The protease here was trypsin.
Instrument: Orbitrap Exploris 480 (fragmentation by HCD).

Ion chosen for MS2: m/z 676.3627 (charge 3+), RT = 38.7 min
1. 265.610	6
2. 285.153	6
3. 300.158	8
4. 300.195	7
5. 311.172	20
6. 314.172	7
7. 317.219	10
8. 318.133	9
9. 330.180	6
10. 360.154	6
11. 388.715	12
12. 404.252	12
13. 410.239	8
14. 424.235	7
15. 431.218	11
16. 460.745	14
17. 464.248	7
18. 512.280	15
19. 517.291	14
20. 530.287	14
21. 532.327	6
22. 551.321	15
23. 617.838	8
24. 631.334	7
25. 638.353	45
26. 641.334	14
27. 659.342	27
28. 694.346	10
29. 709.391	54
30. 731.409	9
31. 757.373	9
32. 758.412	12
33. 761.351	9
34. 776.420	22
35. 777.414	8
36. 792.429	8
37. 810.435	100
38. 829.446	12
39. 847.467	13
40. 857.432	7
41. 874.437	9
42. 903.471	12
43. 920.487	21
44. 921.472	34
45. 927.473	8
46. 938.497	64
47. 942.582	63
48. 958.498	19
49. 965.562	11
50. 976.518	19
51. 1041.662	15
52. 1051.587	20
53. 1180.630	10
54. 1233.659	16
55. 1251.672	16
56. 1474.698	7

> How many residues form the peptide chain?
19 residues in total.

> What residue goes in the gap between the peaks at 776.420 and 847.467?
The match is alanine (A): gap 71.047, residue mass 71.037.

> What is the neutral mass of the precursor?
Neutral mass = 3 × (m/z − 1.00728) = 2026.066 Da.

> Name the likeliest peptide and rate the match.
- VFTESLVAELQTASFSVAK - 99%

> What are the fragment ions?
300.16 int. VAE | 300.20 y3-NH3 | 311.17 y6-NH3^2 | 314.17 int. AEL | 317.22 y3 | 318.13 int. TES | 330.18 b3-H2O | 404.25 y4 | 431.22 int. TESL | 460.75 y9-H2O^2 | 517.29 y10-H2O^2 | 551.32 y5 | 638.35 y6 | 659.34 b6-H2O | 709.39 y7 | 758.41 b7-H2O | 776.42 b7 | 792.43 y8-H2O | 810.44 y8 | 829.45 b8-H2O | 847.47 b8 | 920.49 y9-H2O | 921.47 y9-NH3 | 938.50 y9 | 958.50 b9-H2O | 1051.59 y10 | 1180.63 y11 | 1233.66 y12-H2O | 1251.67 y12

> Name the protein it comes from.
DNA topoisomerase 1 (topA, Q1D812), residues 683 to 701.

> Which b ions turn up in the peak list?
b7 and b8.

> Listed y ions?
y3, y4, y5, y6, y7, y8, y9, y10, y11 and y12.